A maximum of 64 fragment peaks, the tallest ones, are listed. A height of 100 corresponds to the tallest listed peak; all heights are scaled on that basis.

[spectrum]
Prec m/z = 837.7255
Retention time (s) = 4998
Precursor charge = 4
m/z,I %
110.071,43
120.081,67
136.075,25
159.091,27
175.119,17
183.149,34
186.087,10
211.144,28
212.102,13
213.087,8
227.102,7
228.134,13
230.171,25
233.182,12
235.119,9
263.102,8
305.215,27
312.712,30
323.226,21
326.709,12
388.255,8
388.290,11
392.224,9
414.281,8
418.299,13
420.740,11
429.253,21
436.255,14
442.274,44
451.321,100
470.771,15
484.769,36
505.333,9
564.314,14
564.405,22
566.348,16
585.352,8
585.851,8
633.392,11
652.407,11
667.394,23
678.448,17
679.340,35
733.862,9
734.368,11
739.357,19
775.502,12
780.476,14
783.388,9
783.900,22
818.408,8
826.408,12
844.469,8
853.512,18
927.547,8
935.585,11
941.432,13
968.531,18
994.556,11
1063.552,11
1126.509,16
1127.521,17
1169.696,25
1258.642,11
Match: (+304.21)-HPLMGQPLPLITDYAVQPHVGTGAVK(+304.21) (90%)
Mods: a TMTpro tag on the N-terminus and a TMTpro tag on K26; Mass error: +0.2 ppm; Matched intensity: 37%; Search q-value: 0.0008; Observed mass: 3346.873 Da; Order not fixed by the main ion series: P2-L3, M4-G5, P7-Q17, P18-H19, V20-T22, G23-V25
Peak assignments: 451.321 y1, 442.274 b1, 110.071 imm H, 484.769 b6 2+, 305.215 whole tag, 1169.696 y9, 136.075 imm Y, 968.531 b6, 678.448 y4, 436.255 internal QPLP, 228.134 internal GAV, 326.709 b3 2+, 935.585 y7, 652.407 b3, 420.740 b5 2+, 585.851 y9 2+ isotope, 414.281 a1, 585.352 y9 2+

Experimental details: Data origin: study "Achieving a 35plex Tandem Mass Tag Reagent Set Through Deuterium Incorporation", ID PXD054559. Organism of origin: Homo sapiens. Experimental condition: material: cells. Proteolytic enzyme: trypsin. Fragmented using HCD.